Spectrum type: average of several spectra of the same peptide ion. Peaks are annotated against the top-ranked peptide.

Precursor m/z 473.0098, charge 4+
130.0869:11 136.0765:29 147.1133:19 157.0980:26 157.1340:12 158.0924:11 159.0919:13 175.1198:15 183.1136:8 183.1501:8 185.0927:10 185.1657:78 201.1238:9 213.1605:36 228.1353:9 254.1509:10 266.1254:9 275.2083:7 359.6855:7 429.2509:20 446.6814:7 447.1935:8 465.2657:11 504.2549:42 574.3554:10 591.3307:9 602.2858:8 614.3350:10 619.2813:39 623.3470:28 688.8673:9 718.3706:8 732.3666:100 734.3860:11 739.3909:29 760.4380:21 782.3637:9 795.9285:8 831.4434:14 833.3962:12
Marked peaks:
147.1133,y1
275.2083,y2
623.3470,y10²⁺
688.8673,y11²⁺
739.3909,y12²⁺
795.9285,y13²⁺
228.1353,b2
130.0869,y1-NH3
614.3350,y10-H2O²⁺
Leading candidate: LNALTMPHPDRRPDKK
Probability: 0.90
Mods: none
Formula: C81H137N27O23S
Monoisotopic mass: 1888.0101 Da
Intensity explained: 18%
Bonds covered: 7 of 15
Source protein: Heat shock protein 15 (hslR, P0ACG8)
Position in protein: 104-119
Residues whose order the peaks leave open: L1-N2, P7-D14

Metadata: The origin of the sample is Escherichia coli. MS/MS fragmentation: HCD.